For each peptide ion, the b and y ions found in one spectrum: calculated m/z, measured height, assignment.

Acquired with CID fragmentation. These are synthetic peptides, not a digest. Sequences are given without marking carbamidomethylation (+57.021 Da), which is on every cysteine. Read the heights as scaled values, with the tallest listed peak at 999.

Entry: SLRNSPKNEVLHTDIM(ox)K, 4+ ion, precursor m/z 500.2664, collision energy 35
147.113 70 y1
179.116 6 b3^2
201.123 61 b2
236.137 5 b4^2
254.127 18 y6^3
279.653 18 b5^2
291.821 4 y7^3
294.148 52 y2
312.157 31 y5^2
328.180 69 b6^2
357.224 71 b3
375.872 37 b10^3
380.687 341 y6^2
392.227 83 b7^2
405.873 13 y10^3
407.232 364 y3
413.567 85 b11^3
437.229 113 y7^2
448.571 52 y11^3
459.253 576 b12^3
471.267 117 b4
486.763 245 y8^2
492.935 236 b13^3
513.770 264 b9^2
522.259 146 y4
531.278 999 b14^3
547.947 47 y14^3
551.284 42 y9^2
558.299 342 b5
563.304 410 b10^2
608.306 218 y10^2
617.984 718 b16^3
619.846 663 b11^2
623.307 590 y5
637.675 18 y16^3
655.352 46 b6
672.353 109 y11^2
688.376 89 b12^2
738.900 31 b13^2
760.366 142 y6
764.395 2 y13^2
783.447 114 b7
796.413 55 b14^2
821.417 13 y14^2
852.955 22 b15^2
873.450 40 y7
897.490 35 b8
899.467 4 y15^2
926.473 7 b16^2
972.518 11 y8
1026.533 12 b9

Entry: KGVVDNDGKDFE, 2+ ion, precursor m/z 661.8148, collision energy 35
186.124 3 b2
285.192 81 b3
295.129 226 y2
307.169 5 b6^2
384.261 184 b4
393.193 7 b8^2
410.156 46 y3
412.675 12 y7^2
457.241 61 b9^2
470.188 12 y8^2
499.287 286 b5
514.754 477 b10^2
519.722 3 y9^2
538.251 47 y4
569.257 32 y10^2
588.288 999 b11^2
595.272 443 y5
613.330 58 b6
710.299 73 y6
728.357 445 b7
785.379 91 b8
824.342 274 y7
913.474 359 b9
939.369 213 y8
1028.501 248 b10
1038.438 104 y9
1137.506 43 y10
1175.569 22 b11
1194.527 188 y11

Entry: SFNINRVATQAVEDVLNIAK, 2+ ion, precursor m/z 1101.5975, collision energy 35
331.234 4 y3
349.151 9 b3
445.277 87 y4
462.235 17 b4
536.306 35 y10^2
558.361 48 y5
566.299 24 b10^2
576.278 32 b5
600.335 21 y11^2
651.352 87 b12^2
657.429 143 y6
686.378 36 y13^2
715.873 40 b13^2
732.379 73 b6
772.456 98 y7
773.386 77 b14^2
813.962 72 y15^2
822.921 76 b15^2
831.447 115 b7
870.984 90 y16^2
879.463 49 b16^2
901.499 141 y8
902.484 161 b8
927.526 55 y17^2
936.484 83 b17^2
984.547 999 y18^2
993.026 134 b18^2
1000.567 183 y9
1003.532 128 b9
1028.545 336 b19^2
1071.604 238 y10
1131.591 156 b10
1199.663 65 y11
1202.628 166 b11
1300.711 73 y12
1301.696 264 b12
1371.748 81 y13
1430.739 119 b13
1470.816 33 y14
1545.766 338 b14
1626.917 17 y15
1644.834 137 b15
1757.918 136 b16
1968.087 3 y18
1985.045 33 b18

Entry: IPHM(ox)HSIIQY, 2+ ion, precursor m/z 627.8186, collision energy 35
182.081 22 y1
211.144 4 b2
310.140 96 y2
348.203 6 b3
360.168 11 b6^2
416.710 51 b7^2
423.224 70 y3
454.221 5 y7^2
473.252 64 b8^2
495.238 11 b4
522.750 272 y8^2
537.282 999 b9^2
571.277 56 y9^2
632.297 1 b5
719.329 21 b6
760.399 6 y6
832.413 118 b7
907.434 15 y7
945.497 235 b8
1044.493 12 y8
1073.556 59 b9
1141.546 1 y9

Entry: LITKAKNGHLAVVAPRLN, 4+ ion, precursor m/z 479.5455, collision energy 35
227.175 102 b2
246.145 3 y2
250.153 178 y4^2
276.176 3 b8^3
285.672 96 y5^2
328.223 8 b3
328.229 8 b6^2
335.206 74 y6^2
359.557 7 b10^3
383.236 68 b11^3
384.740 46 y7^2
385.250 25 b7^2
402.246 23 y3
416.259 219 b12^3
420.911 14 y12^3
449.282 529 b13^3
456.318 19 b4
463.609 112 y13^3
472.961 30 b14^3
482.290 9 b9^2
487.288 2 y14^3
499.299 999 y4
505.312 5 b15^3
527.355 8 b5
529.986 9 y15^3
538.832 17 b10^2
545.330 29 y10^2
563.669 335 y16^3
570.336 258 y5
573.841 57 y11^2
574.351 134 b11^2
601.363 49 y17^3
623.885 471 b12^2
630.862 7 y12^2
655.450 6 b6
669.404 95 y6
673.419 975 b13^2
708.938 280 b14^2
730.428 3 y14^2
768.473 19 y7
769.493 10 b7
826.515 7 b8
835.515 1 b16^2
839.510 4 y8
892.057 1 b17^2
963.573 1 b9
1147.695 1 b11

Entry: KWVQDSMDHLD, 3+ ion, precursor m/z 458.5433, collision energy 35
134.045 48 y1
158.094 3 b2^2
247.129 53 y2
250.111 10 y4^2
271.658 210 b4^2
315.631 110 y5^2
329.171 169 b5^2
359.147 199 y6^2
372.687 491 b6^2
384.188 96 y3
414.250 354 b3
416.661 135 y7^2
438.208 350 b7^2
480.690 54 y8^2
495.721 36 b8^2
499.215 999 y4
530.224 31 y9^2
542.309 158 b4
564.251 97 b9^2
620.793 340 b10^2
623.264 111 y10^2
630.255 616 y5
657.336 144 b5
717.287 117 y6
744.367 164 b6
832.314 107 y7
875.408 1 b7
960.373 1 y8
990.435 1 b8
1127.494 1 b9

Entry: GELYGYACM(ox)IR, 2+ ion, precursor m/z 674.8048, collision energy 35
288.203 34 y2
300.155 160 b3
415.188 22 y6^2
435.238 207 y3
443.699 13 y7^2
463.219 145 b4
520.240 93 b5
525.231 378 y8^2
581.773 525 y9^2
595.269 350 y4
646.294 43 y10^2
666.306 644 y5
683.304 82 b6
754.341 197 b7
829.370 303 y6
886.391 999 y7
914.371 65 b8
1049.454 307 y8
1061.407 40 b9
1162.538 31 y9
1174.491 232 b10

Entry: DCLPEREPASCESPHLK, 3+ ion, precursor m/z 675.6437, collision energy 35
199.132 1 y3^2
260.197 6 y2
276.065 77 b2
291.174 1 y5^2
386.176 2 b6^2
389.149 42 b3
397.256 7 y3
435.711 7 y7^2
450.698 4 b7^2
479.227 35 y8^2
486.202 3 b4
494.309 22 y4
499.224 4 b8^2
514.745 3 y9^2
534.743 20 b9^2
563.271 42 y10^2
578.259 19 b10^2
581.341 33 y5
615.244 5 b5
627.793 6 y11^2
658.274 73 b11^2
705.843 21 y12^2
710.383 28 y6
722.795 7 b12^2
766.311 12 b13^2
770.365 17 y13^2
771.345 9 b6
814.838 1 b14^2
818.891 999 y14^2
870.414 24 y7
875.433 232 y15^2
883.367 24 b15^2
900.388 26 b7
939.909 34 b16^2
955.448 1 y16^2
957.446 35 y8
997.441 1 b8
1028.483 6 y9
1068.478 17 b9
1125.536 5 y10
1155.510 7 b10
1254.578 1 y11
1315.541 1 b11
1410.679 1 y12
1444.583 1 b12
1531.615 1 b13

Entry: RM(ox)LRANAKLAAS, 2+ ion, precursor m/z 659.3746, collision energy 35
304.144 10 b2
361.208 22 y4
415.227 11 b7^2
417.228 20 b3
451.264 5 y9^2
479.274 122 b8^2
489.303 73 y5
535.816 106 b9^2
560.340 120 y6
571.335 253 b10^2
573.329 65 b4
581.324 191 y11^2
606.853 999 b11^2
644.366 124 b5
674.383 18 y7
745.420 66 y8
758.409 34 b6
829.446 51 b7
901.521 20 y9
957.541 5 b8
1014.605 42 y10
1070.625 3 b9
1141.662 10 b10
1161.641 83 y11

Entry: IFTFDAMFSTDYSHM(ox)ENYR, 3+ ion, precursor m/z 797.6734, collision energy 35
261.160 344 b2
338.182 119 y2
362.207 196 b3
433.185 64 y6^2
452.225 215 y3
476.701 46 y7^2
509.276 115 b4
558.232 293 y8^2
581.268 198 y4
615.746 235 y9^2
624.303 275 b5
666.270 666 y10^2
695.340 186 b6
709.786 858 y11^2
728.303 854 y5
826.380 121 b7
832.359 415 b14^2
848.840 999 y13^2
865.362 171 y6
905.876 134 b15^2
952.394 189 y7
970.398 56 b16^2
973.449 152 b8
1027.419 151 b17^2
1060.481 72 b9
1108.951 34 b18^2
1139.464 855 y18^2
1161.529 89 b10
1230.484 44 y9
1276.555 19 b11

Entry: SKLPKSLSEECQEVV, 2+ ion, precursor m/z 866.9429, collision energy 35
329.218 31 b3
346.197 2 y3
426.271 12 b4
474.256 3 y4
550.303 4 b10^2
554.366 22 b5
630.319 13 b11^2
634.286 24 y5
641.398 5 b6
654.311 2 y11^2
694.348 37 b12^2
702.837 39 y12^2
754.482 81 b7
758.869 420 b13^2
759.379 420 y13^2
763.329 29 y6
808.403 999 b14^2
823.427 30 y14^2
841.514 43 b8
892.372 4 y7
970.557 73 b9
979.404 26 y8
1092.488 10 y9
1099.599 87 b10
1179.520 26 y10
1259.630 30 b11
1307.615 7 y11
1387.689 28 b12
1404.667 114 y12
1516.731 11 b13
1517.752 28 y13

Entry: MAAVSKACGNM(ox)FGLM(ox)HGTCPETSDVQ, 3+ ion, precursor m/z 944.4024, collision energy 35
274.122 56 b3
330.181 12 b7^2
361.172 38 y3
373.190 84 b4
410.196 15 b8^2
448.204 106 y4
460.222 50 b5
549.251 132 y5
569.246 68 b11^2
588.317 101 b6
659.354 77 b7
671.291 56 b13^2
678.294 42 y6
689.274 39 y12^2
727.833 82 b14^2
745.816 59 y13^2
774.327 113 y14^2
775.347 999 y7
801.351 51 b15^2
819.385 130 b8
847.861 216 y15^2
898.391 115 b17^2
935.378 596 y8
948.915 23 b18^2
990.450 42 b10
1006.911 95 y18^2
1036.425 22 y9
1077.457 84 b20^2
1093.447 40 y10
1137.485 48 b11
1230.505 434 y11
1284.553 140 b12
1341.575 35 b13
1377.541 34 y12
1454.659 37 b14
1547.646 51 y14
1694.715 2 y15